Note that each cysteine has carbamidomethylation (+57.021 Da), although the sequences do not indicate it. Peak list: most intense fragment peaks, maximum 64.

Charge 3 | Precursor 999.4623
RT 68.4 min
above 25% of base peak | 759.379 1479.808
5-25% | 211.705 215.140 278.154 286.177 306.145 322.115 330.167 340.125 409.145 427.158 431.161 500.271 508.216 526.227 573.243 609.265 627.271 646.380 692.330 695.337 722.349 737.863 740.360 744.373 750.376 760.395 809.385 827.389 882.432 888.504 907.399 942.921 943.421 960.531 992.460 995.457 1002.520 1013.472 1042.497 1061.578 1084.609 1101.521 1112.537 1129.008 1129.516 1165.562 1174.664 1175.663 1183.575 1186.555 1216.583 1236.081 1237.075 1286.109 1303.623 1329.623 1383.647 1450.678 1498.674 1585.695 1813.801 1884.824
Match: SDHSVTLSWVAPMSDGGGGLCGYRVEMK [99%]
Formula: C127H198N36O42S3; Calculated mass: 2995.3626 Da; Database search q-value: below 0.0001; Source protein: Obscurin (Obscn, A2AAJ9); Stretches of unproven order: S1-H3, P12-M13, G16-L20, C21-E26, M27-K28
Assignments: y2 = 278.15, y8 = 1042.50, y13 = 1383.65, y13^2+ = 692.33, y15 = 1585.70, y17 = 1813.80, y17^2+ = 907.40, y18 = 1884.82, y18^2+ = 942.92, y19^2+ = 992.46, y21^2+ = 1129.01, y23^2+ = 1236.08, b3 = 340.13, b4 = 427.16, b5 = 526.23, b6 = 627.27, b7 = 740.36, b8 = 827.39, b9 = 1013.47, b10 = 1112.54, b11 = 1183.58, b14 = 1498.67, b3-H2O = 322.12, b4-H2O = 409.15, b5-H2O = 508.22, b6-H2O = 609.27, b7-H2O = 722.35, b8-H2O = 809.39, b9-H2O = 995.46, b11-H2O = 1165.56, b24-H2O^2+ = 1237.08, int. PMSD = 431.16, y18^2+ M+1 = 943.42, y21^2+ M+1 = 1129.52

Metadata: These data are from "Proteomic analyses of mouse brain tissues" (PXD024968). The sample was obtained from Mus musculus. Proteins were subjected to digestion with trypsin. Fragmentation was carried out by HCD, with Q Exactive HF as the instrument.